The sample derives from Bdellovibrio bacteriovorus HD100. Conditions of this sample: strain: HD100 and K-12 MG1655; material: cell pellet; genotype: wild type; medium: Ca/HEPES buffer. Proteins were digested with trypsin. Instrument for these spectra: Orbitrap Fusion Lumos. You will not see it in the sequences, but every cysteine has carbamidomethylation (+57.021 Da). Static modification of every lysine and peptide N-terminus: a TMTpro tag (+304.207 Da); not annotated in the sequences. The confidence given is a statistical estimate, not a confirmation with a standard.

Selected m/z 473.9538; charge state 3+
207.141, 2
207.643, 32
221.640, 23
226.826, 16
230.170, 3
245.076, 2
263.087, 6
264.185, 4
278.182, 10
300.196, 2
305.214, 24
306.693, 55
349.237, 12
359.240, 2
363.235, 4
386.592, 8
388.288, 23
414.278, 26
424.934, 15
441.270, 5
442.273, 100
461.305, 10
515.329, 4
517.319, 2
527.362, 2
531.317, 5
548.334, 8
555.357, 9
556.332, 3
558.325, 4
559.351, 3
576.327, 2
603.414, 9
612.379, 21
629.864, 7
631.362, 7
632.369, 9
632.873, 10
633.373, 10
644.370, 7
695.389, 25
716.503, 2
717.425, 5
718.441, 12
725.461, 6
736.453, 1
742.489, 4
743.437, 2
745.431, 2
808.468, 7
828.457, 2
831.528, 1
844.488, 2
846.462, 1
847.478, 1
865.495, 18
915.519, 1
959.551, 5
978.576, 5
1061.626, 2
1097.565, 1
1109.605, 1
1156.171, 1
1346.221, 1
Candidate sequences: {"HLGLKDE": "very high, 99%"}
PTMs: only the fixed ones | Molecular formula: C51[13C]14H108N12[15N]4O18 | Theoretical neutral mass: 1418.8379 Da | Error: +1.2 ppm | Bonds covered: 5 of 6 | Precursor neutral mass: 1418.840 Da | Order not fixed by the main ion series: D6-E7
Ion assignments: 221.640 is b1²⁺, 245.076 is y2-H2O, 263.087 is y2, 278.182 is b2²⁺, 305.214 is intact tag, 306.693 is b3²⁺, 363.235 is b4²⁺, 414.278 is a1, 442.273 is b1, 527.362 is a2, 548.334 is KD internal, 555.357 is b2, 603.414 is GLK internal, 612.379 is b3, 695.389 is y3, 716.503 is LGLK internal, 718.441 is GLKD internal, 725.461 is b4, 808.468 is y4, 847.478 is y5-H2O, 865.495 is y5, 978.576 is y6